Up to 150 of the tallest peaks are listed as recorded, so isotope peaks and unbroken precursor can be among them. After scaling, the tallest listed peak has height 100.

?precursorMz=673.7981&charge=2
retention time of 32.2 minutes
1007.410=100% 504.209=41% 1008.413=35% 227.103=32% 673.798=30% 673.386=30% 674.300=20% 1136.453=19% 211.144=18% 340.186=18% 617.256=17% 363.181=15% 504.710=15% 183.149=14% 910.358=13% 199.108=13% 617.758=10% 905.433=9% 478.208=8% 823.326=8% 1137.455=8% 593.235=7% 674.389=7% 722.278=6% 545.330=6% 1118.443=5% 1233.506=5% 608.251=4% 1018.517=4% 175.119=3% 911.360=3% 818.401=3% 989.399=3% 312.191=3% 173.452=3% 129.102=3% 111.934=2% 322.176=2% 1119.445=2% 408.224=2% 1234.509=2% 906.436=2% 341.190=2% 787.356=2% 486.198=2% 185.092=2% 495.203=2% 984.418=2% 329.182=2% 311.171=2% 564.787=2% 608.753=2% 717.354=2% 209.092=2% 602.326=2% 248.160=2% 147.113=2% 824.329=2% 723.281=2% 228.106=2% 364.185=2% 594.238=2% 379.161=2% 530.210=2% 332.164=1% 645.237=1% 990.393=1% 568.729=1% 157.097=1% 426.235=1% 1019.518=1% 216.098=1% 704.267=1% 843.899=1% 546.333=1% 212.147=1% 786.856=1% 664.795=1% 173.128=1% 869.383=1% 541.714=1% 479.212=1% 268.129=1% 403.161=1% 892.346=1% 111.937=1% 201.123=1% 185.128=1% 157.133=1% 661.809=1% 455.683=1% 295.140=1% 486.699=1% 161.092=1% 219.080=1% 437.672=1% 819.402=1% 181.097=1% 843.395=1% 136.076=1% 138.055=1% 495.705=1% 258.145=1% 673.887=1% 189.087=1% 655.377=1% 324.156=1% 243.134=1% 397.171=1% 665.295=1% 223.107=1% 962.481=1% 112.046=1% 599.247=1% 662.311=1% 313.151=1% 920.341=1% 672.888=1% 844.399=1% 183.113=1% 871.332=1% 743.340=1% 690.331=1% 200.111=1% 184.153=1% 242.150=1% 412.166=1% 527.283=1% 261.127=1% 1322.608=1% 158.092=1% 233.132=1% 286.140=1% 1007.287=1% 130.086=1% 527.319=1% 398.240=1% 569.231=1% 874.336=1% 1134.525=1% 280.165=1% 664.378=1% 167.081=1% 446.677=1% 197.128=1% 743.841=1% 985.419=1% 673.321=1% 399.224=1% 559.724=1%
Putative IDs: {"LPEPSTEDDGMR": "very high, 99%"}
Calculated monoisotopic mass: 1345.5820 Da | Explained intensity: 79% | Bond coverage: 10 of 11 | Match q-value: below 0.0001 | Source protein: ATP-binding protein (SMUL_0422, A0AA86DX80) | Species: Sulfurospirillum multivorans
Peak assignments:
1007.410,y9
504.209,y9^2+
1008.413,y9 M+1
227.103,internal PE
673.798,precursor^2+
674.300,precursor^2+ M+1
1136.453,y10
211.144,b2
340.186,b3
617.256,y11^2+
363.181,y3
504.710,y9^2+ M+1
183.149,a2
910.358,y8
199.108,internal PE-CO
617.758,y11^2+ M+1
478.208,y4
823.326,y7
1137.455,y10 M+1
593.235,y5
722.278,y6
1118.443,y10-H2O
1233.506,y11
608.251,y11-H2O^2+
175.119,y1
911.360,y8 M+1
989.399,y9-H2O
312.191,a3
322.176,b3-H2O
1119.445,y10-H2O M+1
1234.509,y11 M+1
341.190,b3 M+1
185.092,internal PS
495.203,y9-H2O^2+
984.418,b9
608.753,y11-H2O^2+ M+1
209.092,internal PE-H2O
824.329,y7 M+1
723.281,y6 M+1
228.106,internal PE M+1
364.185,y3 M+1
594.238,y5 M+1
530.210,internal PSTED
645.237,internal PSTEDD
568.729,y10^2+
157.097,internal PS-CO
704.267,y6-H2O
212.147,b2 M+1
664.795,precursor-H2O^2+
869.383,b8
479.212,y4 M+1
268.129,internal PST-H2O
403.161,y7-H2O^2+
892.346,y8-H2O
455.683,y8^2+
161.092,internal ST-CO
495.705,y9-H2O^2+ M+1
189.087,internal ST
324.156,internal PEP
665.295,precursor-H2O^2+ M+1
200.111,internal PE-CO M+1
184.153,a2 M+1
412.166,y7^2+
158.092,y1-NH3
286.140,internal PST
569.231,y10^2+ M+1
167.081,internal PS-H2O
446.677,y8-H2O^2+
985.419,b9 M+1
559.724,y10-H2O^2+
Another precursor seems to contribute: IAM[Oxidation]LSYSTGDSGKGEEVEK [z=3] - y1 147.113, b2 185.128, b3 332.164, y6 690.331, y9 962.481, y11 1134.525, y13 1322.608

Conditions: The study covers Sulfurospirillum multivorans and Sulfurospirillum cavolei NBRC 109482. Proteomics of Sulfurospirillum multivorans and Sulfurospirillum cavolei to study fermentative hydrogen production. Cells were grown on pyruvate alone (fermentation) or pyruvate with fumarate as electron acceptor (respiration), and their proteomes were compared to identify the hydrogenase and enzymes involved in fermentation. The sample: material: cells; extract: crude extract, short SDS gel cleanup. Cleaved with trypsin. Fragmentation: HCD; instrument: Orbitrap Fusion.